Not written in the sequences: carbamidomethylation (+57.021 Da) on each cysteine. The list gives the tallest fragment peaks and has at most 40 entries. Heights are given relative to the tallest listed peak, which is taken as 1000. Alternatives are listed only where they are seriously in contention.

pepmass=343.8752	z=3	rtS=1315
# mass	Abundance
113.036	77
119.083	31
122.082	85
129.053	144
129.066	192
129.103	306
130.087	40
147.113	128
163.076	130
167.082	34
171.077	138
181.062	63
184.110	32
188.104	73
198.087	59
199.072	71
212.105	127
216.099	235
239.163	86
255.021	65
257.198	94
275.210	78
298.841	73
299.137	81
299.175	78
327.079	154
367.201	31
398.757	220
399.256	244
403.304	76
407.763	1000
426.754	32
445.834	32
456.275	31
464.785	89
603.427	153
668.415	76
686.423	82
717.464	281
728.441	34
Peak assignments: {"147.113": "y1", "275.210": "y2", "403.304": "y3", "603.427": "y5", "717.464": "y6", "407.763": "y7^2+", "464.785": "y8^2+", "216.099": "b2", "129.103": "y1-H2O", "130.087": "y1-NH3", "257.198": "y2-H2O", "398.757": "y7-H2O^2+", "456.275": "y8-NH3^2+", "198.087": "b2-H2O", "199.072": "b2-NH3", "188.104": "a2", "184.110": "internal NP-CO", "212.105": "internal NP", "299.137": "internal PNS", "668.415": "internal PNSIKK"}
Best candidate: TNPNSIKKK, very high
PTMs: none
Calculated monoisotopic mass: 1028.5978 Da
Precursor error: +5.7 ppm
Matched intensity: 64%
From protein: Protein MCM10 homolog (MCM10, Q7L590)
Order taken from the database: S5-I6

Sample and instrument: The sample is from Homo sapiens. Cleavage enzyme: trypsin. Fragmentation used: HCD.